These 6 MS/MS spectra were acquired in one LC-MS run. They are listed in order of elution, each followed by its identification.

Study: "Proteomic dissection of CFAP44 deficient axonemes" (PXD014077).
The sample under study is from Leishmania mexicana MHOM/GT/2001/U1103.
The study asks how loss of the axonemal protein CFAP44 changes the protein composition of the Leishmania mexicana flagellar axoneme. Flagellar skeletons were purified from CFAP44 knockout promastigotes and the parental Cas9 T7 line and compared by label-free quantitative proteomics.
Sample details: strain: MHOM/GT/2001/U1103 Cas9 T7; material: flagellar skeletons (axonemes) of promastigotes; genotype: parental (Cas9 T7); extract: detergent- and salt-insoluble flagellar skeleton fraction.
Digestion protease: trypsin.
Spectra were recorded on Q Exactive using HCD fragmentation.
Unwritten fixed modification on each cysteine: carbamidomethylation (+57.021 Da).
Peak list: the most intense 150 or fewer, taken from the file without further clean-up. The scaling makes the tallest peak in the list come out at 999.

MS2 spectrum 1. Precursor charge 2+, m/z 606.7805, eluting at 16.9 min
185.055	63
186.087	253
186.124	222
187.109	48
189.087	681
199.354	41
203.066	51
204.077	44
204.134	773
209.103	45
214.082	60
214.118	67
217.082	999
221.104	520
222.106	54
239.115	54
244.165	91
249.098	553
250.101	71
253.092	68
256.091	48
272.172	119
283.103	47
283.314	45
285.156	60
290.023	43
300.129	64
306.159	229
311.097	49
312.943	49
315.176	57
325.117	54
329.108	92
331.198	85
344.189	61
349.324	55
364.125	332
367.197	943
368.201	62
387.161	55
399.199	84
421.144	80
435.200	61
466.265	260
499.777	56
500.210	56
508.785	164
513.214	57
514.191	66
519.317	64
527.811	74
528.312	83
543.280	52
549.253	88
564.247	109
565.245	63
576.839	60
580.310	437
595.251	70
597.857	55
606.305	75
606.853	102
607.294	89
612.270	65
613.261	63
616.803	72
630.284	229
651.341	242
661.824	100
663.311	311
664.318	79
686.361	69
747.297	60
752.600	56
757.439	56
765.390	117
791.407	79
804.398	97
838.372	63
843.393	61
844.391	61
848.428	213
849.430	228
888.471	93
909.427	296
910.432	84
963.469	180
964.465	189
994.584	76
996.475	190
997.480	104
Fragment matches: y2 +GK = 204.134; y3 +Y = 367.197; y4 +V = 466.265; y5 +N = 580.310; y6 +A = 651.341; y7 +N = 765.390; y10 +SGS = 996.475; b2 +TD = 217.082; b8 = 747.297; y2-H2O = 186.124; y2-NH3 = 187.109; a2 = 189.087; int(DS-H2O) = 185.055; int(NA) = 186.087; int(DS) = 203.066; int(NV) = 214.118; int(ANV) = 285.156; int(NAN) = 300.129; int(SNAN) = 387.161; int(NANV) = 399.199; y3 M+1 = 368.201; y10 M+1 = 997.480
Call: TDSGSNANVYGK [secure]

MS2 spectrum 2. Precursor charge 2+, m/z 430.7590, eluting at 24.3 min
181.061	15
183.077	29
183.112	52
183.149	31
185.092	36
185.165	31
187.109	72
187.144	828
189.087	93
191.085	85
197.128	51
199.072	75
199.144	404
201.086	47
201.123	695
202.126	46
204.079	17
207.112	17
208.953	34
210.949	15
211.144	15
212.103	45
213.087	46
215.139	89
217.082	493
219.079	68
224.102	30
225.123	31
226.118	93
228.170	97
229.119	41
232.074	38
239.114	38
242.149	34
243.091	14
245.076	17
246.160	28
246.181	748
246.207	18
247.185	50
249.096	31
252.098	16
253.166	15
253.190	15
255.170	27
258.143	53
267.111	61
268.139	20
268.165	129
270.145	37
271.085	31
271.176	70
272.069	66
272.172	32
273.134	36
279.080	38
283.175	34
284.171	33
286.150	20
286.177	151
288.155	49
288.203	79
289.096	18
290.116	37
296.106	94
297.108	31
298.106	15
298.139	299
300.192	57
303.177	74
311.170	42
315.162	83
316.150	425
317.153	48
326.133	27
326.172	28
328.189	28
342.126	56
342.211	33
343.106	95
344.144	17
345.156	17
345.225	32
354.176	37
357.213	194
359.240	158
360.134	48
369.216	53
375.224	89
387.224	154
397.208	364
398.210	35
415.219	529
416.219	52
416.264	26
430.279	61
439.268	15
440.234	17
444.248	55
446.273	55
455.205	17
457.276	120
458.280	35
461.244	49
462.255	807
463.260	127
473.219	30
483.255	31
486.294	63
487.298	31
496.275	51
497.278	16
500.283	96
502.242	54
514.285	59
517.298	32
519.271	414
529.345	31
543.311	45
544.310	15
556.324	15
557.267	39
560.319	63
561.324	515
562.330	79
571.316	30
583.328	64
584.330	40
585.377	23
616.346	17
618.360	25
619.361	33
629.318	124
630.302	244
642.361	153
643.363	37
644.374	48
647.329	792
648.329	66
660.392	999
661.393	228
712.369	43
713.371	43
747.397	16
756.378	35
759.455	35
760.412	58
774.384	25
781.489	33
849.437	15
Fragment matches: y2 +VK = 246.181; y3 +E = 375.224; y4 +S = 462.255; y5 +V = 561.324; y6 +V = 660.392; y7 +V = 759.455; b2 +TV = 201.123; b3 +V = 300.192; b5 +VS = 486.294; y2-H2O = 228.170; y3-H2O = 357.213; y4-H2O = 444.248; y5-H2O = 543.311; b2-H2O = 183.112; int(VVS-H2O) = 268.165; int(VVS) = 286.177; int(VSE-H2O) = 298.139; int(VSE) = 316.150; int(VVSE) = 415.219; b2 M+1 = 202.126; y2 M+1 = 247.185; int(VSE) M+1 = 317.153; int(VVSE) M+1 = 416.219; y4 M+1 = 463.260; b5 M+1 = 487.298; y5-H2O M+1 = 544.310; y5 M+1 = 562.330; y6 M+1 = 661.393
Call: TVVVSEVK [secure]
Probable second peptide in the scan: TLQCALR, 2+, precursor 431.23. Ions: b2 = 215.139; y2 = 288.203; y3 = 359.240; y4 = 519.271; y5 = 647.329; y6 = 760.412

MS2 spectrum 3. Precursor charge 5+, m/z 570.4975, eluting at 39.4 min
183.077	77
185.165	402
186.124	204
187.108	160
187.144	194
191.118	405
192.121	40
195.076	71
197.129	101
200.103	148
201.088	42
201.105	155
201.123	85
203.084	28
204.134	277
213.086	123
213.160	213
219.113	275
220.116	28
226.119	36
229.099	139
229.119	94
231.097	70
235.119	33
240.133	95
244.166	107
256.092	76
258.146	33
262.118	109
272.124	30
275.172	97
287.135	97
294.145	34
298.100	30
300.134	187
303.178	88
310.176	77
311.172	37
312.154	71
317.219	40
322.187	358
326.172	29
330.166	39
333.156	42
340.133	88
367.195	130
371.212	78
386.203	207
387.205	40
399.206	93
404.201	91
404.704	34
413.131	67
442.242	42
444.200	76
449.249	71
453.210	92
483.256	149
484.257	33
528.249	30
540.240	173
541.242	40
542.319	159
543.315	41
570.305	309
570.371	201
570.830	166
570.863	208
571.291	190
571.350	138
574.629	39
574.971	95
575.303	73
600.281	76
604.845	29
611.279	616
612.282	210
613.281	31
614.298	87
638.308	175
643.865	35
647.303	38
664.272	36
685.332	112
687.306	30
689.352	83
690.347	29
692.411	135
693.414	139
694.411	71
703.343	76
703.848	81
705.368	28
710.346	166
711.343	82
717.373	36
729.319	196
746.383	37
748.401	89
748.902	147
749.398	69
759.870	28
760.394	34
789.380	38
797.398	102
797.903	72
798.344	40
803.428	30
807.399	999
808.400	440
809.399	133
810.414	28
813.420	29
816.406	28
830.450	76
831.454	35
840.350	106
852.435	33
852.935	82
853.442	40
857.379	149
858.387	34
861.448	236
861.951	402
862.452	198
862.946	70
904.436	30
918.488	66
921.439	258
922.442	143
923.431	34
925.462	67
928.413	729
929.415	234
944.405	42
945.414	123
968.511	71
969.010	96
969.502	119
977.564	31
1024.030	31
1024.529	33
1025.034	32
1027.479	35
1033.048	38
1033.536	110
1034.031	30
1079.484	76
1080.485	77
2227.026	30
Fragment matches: y2 +GK = 204.134; y3 +I = 317.219; y15++ = 861.448; y15+++ = 574.629; y17++ +TL = 968.511; b2 +VS = 187.108; b3 +A = 258.146; b4 +Q = 386.203; b5 +P = 483.256; b6 +M = 614.298; b7 +A = 685.332; y2-H2O = 186.124; y15-NH3++ = 852.935; y18-H2O++ = 1024.030; b3-H2O = 240.133; b4 M+1 = 387.205; b5 M+1 = 484.257; y15-NH3++ M+1 = 853.442; y15++ M+1 = 861.951; y15++ M+2 = 862.452; y15++ M+3 = 862.946; y17++ M+1 = 969.010; y18-H2O++ M+1 = 1024.529; y18-H2O++ M+2 = 1025.034
Call: VSAQPMAVETLPSHDREGEREVIIGK [probable]
Probable second peptide in the scan: AFNPVASYDR, 2+, precursor 570.28. Ions: b2 = 219.113; b3 = 333.156; y3 = 453.210; y4 = 540.240; y5 = 611.279; y6 = 710.346; y7 = 807.399; y8 = 921.439

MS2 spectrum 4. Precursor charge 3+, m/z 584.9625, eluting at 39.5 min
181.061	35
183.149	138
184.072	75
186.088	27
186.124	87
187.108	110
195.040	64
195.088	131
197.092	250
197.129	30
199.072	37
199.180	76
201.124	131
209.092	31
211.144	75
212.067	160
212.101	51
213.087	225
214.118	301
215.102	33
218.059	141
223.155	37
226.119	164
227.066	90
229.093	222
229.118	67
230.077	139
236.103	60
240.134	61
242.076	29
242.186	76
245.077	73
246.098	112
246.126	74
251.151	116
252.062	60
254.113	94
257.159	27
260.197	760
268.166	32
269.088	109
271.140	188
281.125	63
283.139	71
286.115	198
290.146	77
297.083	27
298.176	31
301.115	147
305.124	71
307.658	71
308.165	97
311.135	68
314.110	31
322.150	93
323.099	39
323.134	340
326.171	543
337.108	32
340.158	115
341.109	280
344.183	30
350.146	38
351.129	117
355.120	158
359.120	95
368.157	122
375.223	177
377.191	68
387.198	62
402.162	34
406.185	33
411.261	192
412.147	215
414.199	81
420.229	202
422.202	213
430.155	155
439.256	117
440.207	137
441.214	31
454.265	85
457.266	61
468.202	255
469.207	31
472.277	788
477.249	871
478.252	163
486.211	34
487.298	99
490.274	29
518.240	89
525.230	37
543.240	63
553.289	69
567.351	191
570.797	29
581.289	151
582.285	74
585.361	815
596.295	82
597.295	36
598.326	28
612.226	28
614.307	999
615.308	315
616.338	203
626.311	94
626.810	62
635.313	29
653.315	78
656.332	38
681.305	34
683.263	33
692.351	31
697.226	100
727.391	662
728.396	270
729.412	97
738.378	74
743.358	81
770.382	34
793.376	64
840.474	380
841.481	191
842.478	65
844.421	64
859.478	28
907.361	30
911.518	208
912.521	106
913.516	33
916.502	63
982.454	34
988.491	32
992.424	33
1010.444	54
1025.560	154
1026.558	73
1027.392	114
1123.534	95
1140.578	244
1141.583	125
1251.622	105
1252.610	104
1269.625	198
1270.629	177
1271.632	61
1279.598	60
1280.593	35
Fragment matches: y2 +IK = 260.197; y3 +C = 420.229; y4 +G = 477.249; y5 +H = 614.307; y5++ = 307.658; y6 +L = 727.391; y7 +L = 840.474; y8 +A = 911.518; y9 +N = 1025.560; y10 +D = 1140.578; y10++ = 570.797; y11 +E = 1269.625; y11++ = 635.313; y14++ +NGV = 770.382; b2 +VN = 214.118; y2-H2O = 242.186; y11-H2O = 1251.622; y11-H2O++ = 626.311; b2-NH3 = 197.092; b3-NH3 = 311.135; b4-NH3 = 368.157; a2 = 186.124; int(NGV) = 271.140; int(NNG) = 286.115; int(DNA) = 301.115; int(EDN-H2O) = 341.109; int(HGC) = 355.120; int(EDN) = 359.120; int(DNAL) = 414.199; int(EDNA) = 430.155; int(LHGC) = 468.202; int(LHGC) M+1 = 469.207; y4 M+1 = 478.252; y5 M+1 = 615.308; y11-H2O++ M+1 = 626.810; y6 M+1 = 728.396; y7 M+1 = 841.481; y7 M+2 = 842.478; y8 M+1 = 912.521; y9 M+1 = 1026.558; y10 M+1 = 1141.583; y11 M+1 = 1270.629; y11 M+2 = 1271.632
Call: VNNGVEDNALLHGCIK [secure]

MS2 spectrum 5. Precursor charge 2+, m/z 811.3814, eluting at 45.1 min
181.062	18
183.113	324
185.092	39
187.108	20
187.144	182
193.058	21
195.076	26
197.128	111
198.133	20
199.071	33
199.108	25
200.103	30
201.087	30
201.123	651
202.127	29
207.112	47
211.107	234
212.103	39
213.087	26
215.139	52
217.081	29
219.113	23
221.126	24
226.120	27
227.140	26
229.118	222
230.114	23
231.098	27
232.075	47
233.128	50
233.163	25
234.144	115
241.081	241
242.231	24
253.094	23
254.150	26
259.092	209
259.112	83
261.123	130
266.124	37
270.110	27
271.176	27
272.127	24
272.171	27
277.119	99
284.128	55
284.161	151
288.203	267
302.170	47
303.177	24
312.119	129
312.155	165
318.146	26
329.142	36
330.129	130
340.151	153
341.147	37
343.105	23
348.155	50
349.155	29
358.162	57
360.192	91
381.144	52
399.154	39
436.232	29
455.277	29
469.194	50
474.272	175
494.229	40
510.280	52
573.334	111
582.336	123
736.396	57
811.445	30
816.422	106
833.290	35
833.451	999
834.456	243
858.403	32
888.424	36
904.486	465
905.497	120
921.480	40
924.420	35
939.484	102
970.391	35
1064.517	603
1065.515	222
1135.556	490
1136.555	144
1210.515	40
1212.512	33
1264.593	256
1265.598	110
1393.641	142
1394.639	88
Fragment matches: y2 +LR = 288.203; y4 +GE = 474.272; y5 +V = 573.334; y6 +Y = 736.396; y7 +P = 833.451; y8 +A = 904.486; y9 +C = 1064.517; y10 +A = 1135.556; y11 +E = 1264.593; y12 +E = 1393.641; b2 +EV = 229.118; b3 +E = 358.162; y2-NH3 = 271.176; y7-NH3 = 816.422; b2-H2O = 211.107; b3-H2O = 340.151; b4-H2O = 469.194; a2 = 201.123; int(EA) = 201.087; int(EE-CO) = 231.098; int(AC) = 232.075; int(PY-CO) = 233.128; int(EE-H2O) = 241.081; int(EE) = 259.092; int(PY) = 261.123; int(EEA-H2O) = 312.119; int(EEA) = 330.129; int(PYV) = 360.192; a2 M+1 = 202.127; y7 M+1 = 834.456; y8 M+1 = 905.497; y9 M+1 = 1065.515; y10 M+1 = 1136.555; y11 M+1 = 1265.598; y12 M+1 = 1394.639
Call: EVEEACAPYVGELR [secure]

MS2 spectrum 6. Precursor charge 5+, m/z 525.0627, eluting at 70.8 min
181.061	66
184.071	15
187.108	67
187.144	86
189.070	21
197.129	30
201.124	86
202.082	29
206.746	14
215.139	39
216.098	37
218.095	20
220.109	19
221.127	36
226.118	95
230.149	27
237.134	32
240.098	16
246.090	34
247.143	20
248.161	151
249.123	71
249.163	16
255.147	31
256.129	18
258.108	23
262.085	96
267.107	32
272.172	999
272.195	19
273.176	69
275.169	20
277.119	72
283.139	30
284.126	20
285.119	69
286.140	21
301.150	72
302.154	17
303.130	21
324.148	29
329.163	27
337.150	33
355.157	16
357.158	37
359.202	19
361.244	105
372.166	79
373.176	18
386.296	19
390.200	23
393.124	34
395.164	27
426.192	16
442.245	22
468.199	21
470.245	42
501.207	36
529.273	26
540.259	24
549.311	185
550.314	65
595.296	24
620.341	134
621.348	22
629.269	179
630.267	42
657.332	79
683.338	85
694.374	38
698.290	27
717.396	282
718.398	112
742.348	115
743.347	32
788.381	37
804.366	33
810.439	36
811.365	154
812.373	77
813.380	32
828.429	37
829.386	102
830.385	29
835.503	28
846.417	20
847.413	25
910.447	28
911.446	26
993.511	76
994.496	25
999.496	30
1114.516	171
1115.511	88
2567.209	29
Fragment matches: y2 +TK = 248.161; y3 +L = 361.244; y5 +GM = 549.311; y6 +A = 620.341; y7 +P = 717.396; y7++ = 359.202; y9 +FE = 993.511; y16++ = 847.413; b3 +AYH = 372.166; b4 +E = 501.207; b5 +Q = 629.269; b6 +L = 742.348; b7 +S = 829.386; b9 +VA = 999.496; b10 +D = 1114.516; y2-H2O = 230.149; y8-H2O = 828.429; b7-H2O = 811.365; b8-H2O = 910.447; int(PAG) = 226.118; int(NSV-H2O) = 283.139; int(TNS-H2O) = 285.119; int(VAD) = 286.140; int(NSV) = 301.150; int(GML) = 302.154; int(TNS) = 303.130; int(PAGM) = 357.158; int(HEQ) = 395.164; int(PAGML) = 470.245; y2 M+1 = 249.163; y5 M+1 = 550.314; y6 M+1 = 621.348; b5 M+1 = 630.267; y7 M+1 = 718.398; b6 M+1 = 743.347; b7-H2O M+1 = 812.373; b7-H2O M+2 = 813.380; b7 M+1 = 830.385; b8-H2O M+1 = 911.446; b10 M+1 = 1115.511
Call: AYHEQLSVADITNSVFEPAGMLTK [secure]